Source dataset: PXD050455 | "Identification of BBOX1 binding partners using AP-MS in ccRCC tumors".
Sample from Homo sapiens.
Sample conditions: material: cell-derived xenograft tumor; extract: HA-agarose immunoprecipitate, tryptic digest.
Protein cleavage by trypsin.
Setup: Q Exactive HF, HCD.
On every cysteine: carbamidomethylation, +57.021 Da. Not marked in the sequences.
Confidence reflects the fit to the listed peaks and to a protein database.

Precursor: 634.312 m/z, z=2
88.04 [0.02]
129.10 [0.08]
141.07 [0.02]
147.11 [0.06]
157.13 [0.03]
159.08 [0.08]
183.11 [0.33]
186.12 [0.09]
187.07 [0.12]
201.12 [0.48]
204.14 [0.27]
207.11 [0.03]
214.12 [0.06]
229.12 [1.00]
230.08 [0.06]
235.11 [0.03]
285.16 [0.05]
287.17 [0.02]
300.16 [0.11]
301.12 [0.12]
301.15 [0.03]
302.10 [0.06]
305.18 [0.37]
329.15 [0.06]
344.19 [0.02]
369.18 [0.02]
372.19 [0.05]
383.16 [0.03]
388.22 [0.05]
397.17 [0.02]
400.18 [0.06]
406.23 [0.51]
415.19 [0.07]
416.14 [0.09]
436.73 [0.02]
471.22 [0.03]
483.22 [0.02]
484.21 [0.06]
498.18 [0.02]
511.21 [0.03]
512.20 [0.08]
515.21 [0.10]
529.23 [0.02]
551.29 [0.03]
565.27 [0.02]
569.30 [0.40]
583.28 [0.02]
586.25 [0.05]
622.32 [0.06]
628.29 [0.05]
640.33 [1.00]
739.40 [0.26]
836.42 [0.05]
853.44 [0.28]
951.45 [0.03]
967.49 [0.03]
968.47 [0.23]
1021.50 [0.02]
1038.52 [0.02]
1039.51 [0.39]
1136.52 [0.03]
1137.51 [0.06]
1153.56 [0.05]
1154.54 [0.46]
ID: IDAN[+0.9840]NVAYTTGK, 99%
Mods: deamidation on N4
Molecular formula: C54H86N14O21
Calculated monoisotopic mass: 1266.6092 Da
Intensity explained: 88%
Bonds covered: 11 of 11
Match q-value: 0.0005
Source protein: Gamma-butyrobetaine dioxygenase (BBOX1, O75936)
Position in protein: 187-198
Protein's organism: Homo sapiens
Neutral mass: 1266.609 Da
Order not shown by the fragments: none
Labelled peaks: 88.04 [Imm-D] | 129.10 [y1-H2O] | 141.07 [int. TG-H2O] | 147.11 [y1] | 159.08 [int. TG] | 186.12 [y2-H2O] | 187.07 [int. DA] | 201.12 [a2] | 204.14 [y2] | 207.11 [int. AY-CO] | 214.12 [int. NV] | 229.12 [b2] | 230.08 [int. N[+0.9840]N] | 235.11 [int. AY] | 285.16 [int. NVA] | 287.17 [y3-H2O] | 300.16 [b3] | 301.12 [int. AN[+0.9840]N] | 302.10 [int. DAN[+0.9840]] | 305.18 [y3] | 329.15 [int. N[+0.9840]NV] | 388.22 [y4-H2O] | 397.17 [b4-H2O] | 400.18 [int. AN[+0.9840]NV] | 406.23 [y4] | 415.19 [b4] | 511.21 [b5-H2O] | 512.20 [b5-NH3] | 529.23 [b5] | 551.29 [y5-H2O] | 569.30 [y5] | 622.32 [y6-H2O] | 628.29 [b6] | 640.33 [y6] | 739.40 [y7] | 836.42 [y8-NH3] | 853.44 [y8] | 951.45 [y9-NH3] | 968.47 [y9] | 1021.50 [y10-H2O] | 1039.51 [y10] | 1136.52 [y11-H2O] | 1137.51 [y11-NH3] | 1154.54 [y11]